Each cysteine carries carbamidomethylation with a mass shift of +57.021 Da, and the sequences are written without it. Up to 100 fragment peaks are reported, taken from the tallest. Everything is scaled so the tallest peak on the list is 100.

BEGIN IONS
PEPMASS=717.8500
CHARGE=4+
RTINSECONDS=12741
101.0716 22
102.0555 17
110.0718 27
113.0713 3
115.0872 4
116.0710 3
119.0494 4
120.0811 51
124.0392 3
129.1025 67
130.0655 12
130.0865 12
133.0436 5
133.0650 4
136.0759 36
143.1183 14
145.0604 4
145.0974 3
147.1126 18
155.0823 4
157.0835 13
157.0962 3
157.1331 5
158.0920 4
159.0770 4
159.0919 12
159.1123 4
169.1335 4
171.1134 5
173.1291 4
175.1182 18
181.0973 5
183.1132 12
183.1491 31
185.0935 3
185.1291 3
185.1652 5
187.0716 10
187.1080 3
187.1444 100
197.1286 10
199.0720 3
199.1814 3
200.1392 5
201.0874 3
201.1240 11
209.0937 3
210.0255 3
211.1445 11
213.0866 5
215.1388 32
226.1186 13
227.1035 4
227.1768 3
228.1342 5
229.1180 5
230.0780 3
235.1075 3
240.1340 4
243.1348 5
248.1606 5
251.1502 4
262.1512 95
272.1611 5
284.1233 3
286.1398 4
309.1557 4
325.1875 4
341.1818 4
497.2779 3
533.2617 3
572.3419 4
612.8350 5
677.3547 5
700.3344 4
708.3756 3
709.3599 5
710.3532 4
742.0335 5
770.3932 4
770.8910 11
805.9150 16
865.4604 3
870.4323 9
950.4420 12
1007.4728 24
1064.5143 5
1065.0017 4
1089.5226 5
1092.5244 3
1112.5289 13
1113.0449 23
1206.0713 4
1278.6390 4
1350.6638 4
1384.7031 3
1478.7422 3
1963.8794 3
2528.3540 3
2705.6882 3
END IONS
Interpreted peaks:
m/z 175.12: y1
m/z 262.15: y2
m/z 533.26: y5
m/z 612.84: y10²⁺
m/z 677.35: y11²⁺
m/z 770.39: y12²⁺
m/z 805.92: y13²⁺
m/z 870.43: y14²⁺
m/z 950.44: y15²⁺
m/z 1064.51: y17²⁺
m/z 1113.04: y18²⁺
m/z 1206.07: y20²⁺
m/z 215.14: b2
m/z 272.16: b3
m/z 158.09: y1-NH3
m/z 209.09: y4-NH3²⁺
m/z 197.13: b2-H2O
m/z 341.18: b4-H2O
m/z 497.28: b6-H2O
m/z 187.14: a2
m/z 284.12: internal GEP
m/z 286.14: internal VGE
m/z 102.06: E immonium
m/z 110.07: H immonium
m/z 133.04: C(cam) immonium
m/z 159.09: W immonium
Interpretation: TLGSVGEPIN[Deamidated]CEAWEWLHRVVGDSR, high / TLGSVGEPINCEAWEWLHRVVGDSR selected as M+1, very low
The extra dalton could be deamidation or an isotope peak.
Modifications: deamidation on N10; Chemical formula: C125H190N36O40S; Error: +1.7 ppm; Explained intensity: 42%; Bonds covered: 14 of 24; Protein: Acetyl-coenzyme A synthetase 2-like, mitochondrial (ACSS1, Q9NUB1); Species: Homo sapiens

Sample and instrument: organism=Homo sapiens. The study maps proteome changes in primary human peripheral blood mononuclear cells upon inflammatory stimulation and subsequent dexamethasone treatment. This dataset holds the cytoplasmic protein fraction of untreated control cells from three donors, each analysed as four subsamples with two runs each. Sample conditions: material: peripheral blood mononuclear cells; treatment: untreated control; extract: cytoplasmic proteins; method: LC-MS/MS, Q Exactive. Digestion: trypsin. The data were collected using HCD fragmentation.